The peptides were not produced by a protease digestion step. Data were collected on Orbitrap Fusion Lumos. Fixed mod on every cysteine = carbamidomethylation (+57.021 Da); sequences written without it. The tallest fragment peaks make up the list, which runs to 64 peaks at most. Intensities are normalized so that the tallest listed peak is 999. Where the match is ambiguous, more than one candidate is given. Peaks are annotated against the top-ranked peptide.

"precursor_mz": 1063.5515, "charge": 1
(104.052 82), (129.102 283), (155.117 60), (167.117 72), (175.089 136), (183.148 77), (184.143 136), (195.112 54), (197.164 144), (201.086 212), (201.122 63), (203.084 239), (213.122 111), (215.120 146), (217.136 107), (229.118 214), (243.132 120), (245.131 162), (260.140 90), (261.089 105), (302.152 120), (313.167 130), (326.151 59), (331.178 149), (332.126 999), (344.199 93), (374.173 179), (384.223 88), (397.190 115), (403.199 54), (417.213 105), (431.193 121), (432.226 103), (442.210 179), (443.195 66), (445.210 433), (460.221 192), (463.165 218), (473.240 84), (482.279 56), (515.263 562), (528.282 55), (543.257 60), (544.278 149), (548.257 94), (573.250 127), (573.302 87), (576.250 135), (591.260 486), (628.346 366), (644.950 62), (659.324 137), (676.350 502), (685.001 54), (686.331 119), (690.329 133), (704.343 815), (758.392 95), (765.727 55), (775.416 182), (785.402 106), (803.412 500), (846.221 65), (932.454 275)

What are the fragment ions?
| m/z | ion |
|---|---|
| 260.140 | b2 |
| 331.178 | b3 |
| 460.221 | b4 |
| 591.260 | b5 |
| 704.343 | b6 |
| 803.412 | b7 |
| 932.454 | b8 |
| 243.132 | y2-H2O |
| 442.210 | b4-H2O |
| 443.195 | b4-NH3 |
| 573.250 | b5-H2O |
| 686.331 | b6-H2O |
| 785.402 | b7-H2O |
| 432.226 | a4 |
| 676.350 | a6 |
| 775.416 | a7 |
| 332.126 | int(MAE) |
| 344.199 | int(MLV) |
| 374.173 | int(EML) |
| 445.210 | int(AEML) |
| 463.165 | int(MAEM) |
| 473.240 | int(EMLV) |
| 104.052 | Imm-M |

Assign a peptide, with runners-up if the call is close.
KMAEMLVEL (prob. 0.99)

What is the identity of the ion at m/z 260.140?
m/z 260.140 is assigned as b2, that is, the first 2 residues (KM), charge 1+.

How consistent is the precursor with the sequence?
Compared with the calculated m/z (1063.5526), the error amounts to -1.0 ppm.

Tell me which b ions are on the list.
b2, b3, b4, b5, b6, b7 and b8.